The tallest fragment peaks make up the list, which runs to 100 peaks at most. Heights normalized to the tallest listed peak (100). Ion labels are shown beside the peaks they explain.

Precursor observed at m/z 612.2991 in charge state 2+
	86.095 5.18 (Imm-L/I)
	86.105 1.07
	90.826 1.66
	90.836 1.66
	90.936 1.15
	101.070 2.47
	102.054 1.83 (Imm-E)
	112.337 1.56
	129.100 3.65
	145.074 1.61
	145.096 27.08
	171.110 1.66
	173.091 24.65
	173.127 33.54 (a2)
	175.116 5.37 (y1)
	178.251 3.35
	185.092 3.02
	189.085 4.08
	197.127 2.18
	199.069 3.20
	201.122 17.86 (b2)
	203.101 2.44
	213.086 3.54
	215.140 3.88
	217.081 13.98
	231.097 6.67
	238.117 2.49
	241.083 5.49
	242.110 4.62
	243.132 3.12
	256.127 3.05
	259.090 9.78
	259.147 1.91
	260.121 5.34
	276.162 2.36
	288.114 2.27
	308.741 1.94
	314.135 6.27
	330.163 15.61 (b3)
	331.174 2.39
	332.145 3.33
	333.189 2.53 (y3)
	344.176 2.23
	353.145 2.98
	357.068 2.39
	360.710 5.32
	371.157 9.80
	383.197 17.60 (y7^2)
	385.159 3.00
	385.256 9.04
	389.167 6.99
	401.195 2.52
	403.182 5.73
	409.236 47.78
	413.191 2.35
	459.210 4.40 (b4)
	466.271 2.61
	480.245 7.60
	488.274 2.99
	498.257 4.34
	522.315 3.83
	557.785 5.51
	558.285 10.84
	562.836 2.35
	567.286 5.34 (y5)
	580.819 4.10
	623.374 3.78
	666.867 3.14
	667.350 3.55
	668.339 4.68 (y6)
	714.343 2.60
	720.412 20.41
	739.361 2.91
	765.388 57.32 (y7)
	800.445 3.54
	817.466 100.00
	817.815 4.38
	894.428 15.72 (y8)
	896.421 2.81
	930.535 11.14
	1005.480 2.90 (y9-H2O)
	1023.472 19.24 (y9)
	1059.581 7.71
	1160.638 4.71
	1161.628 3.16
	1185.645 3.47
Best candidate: SLEEPTSFASR (confident, 99%)
Modifications: none
Formula: C52H82N14O20
Theoretical neutral mass: 1222.5830 Da
Precursor mass error: +0.5 ppm
Share of listed intensity explained: 30%
Cleavages seen: 7 of 10
Neutral mass: 1222.584 Da
Cleavage: one end was not made by the enzyme
Stretches of unproven order: S1-L2, S7-F8, A9-S10

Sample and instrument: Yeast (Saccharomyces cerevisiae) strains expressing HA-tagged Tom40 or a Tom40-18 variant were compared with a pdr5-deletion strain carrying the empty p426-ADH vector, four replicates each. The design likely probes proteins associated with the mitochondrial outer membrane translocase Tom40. The sample: organism: Saccharomyces cerevisiae. Digested with trypsin. Fragmentation mode: HCD.